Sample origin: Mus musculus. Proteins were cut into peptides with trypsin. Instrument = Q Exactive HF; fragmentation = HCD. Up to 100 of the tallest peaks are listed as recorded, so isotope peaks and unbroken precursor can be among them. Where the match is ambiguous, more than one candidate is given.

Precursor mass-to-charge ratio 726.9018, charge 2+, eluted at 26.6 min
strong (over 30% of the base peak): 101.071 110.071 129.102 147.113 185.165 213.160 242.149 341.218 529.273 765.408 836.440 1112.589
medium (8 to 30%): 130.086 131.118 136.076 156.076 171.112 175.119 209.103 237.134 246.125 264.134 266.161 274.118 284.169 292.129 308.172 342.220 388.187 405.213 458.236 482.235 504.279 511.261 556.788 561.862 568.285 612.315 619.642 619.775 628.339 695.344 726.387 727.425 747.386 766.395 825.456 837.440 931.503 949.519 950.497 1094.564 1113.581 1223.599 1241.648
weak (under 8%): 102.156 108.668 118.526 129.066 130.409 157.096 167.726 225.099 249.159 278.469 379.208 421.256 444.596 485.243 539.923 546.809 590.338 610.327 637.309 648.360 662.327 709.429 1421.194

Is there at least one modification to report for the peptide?
Nope.

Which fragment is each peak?
147.113 is y_1 +K, 284.169 is y_2 +H, 458.236 is y_4 +SS, 529.273 is y_5 +A, 628.339 is y_6 +V, 765.408 is y_7 +H, 836.440 is y_8 +A, 949.519 is y_9 +L, 1112.589 is y_10 +Y, 556.788 is y_10^2, 213.160 is b_2 +VI, 341.218 is b_3 +Q, 504.279 is b_4 +Y, 825.456 is b_7 +LAH, 129.102 is y_1-H2O, 130.086 is y_1-NH3, 266.161 is y_2-H2O, 511.261 is y_5-H2O, 610.327 is y_6-H2O, 747.386 is y_7-H2O, 931.503 is y_9-H2O, 1094.564 is y_10-H2O, 1223.599 is y_11-NH3, 612.315 is y_11-NH3^2, 185.165 is a_2, 171.112 is int. VA, 209.103 is int. AH, 225.099 is int. SH, 237.134 is int. HV, 242.149 is int. IQ, 264.134 is int. QY-CO, 292.129 is int. QY, 308.172 is int. AHV, 379.208 is int. AHVA, 405.213 is int. IQY, 421.256 is int. LAHV, 101.071 is immonium Q, 110.071 is immonium H, 136.076 is immonium Y, 342.220 is b_3+i, 837.440 is y_8+i

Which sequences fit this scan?
VIQYLAHVASSHK (confidence 99%)

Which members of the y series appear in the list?
y1, y2, y4, y5, y6, y7, y8, y9 and y10.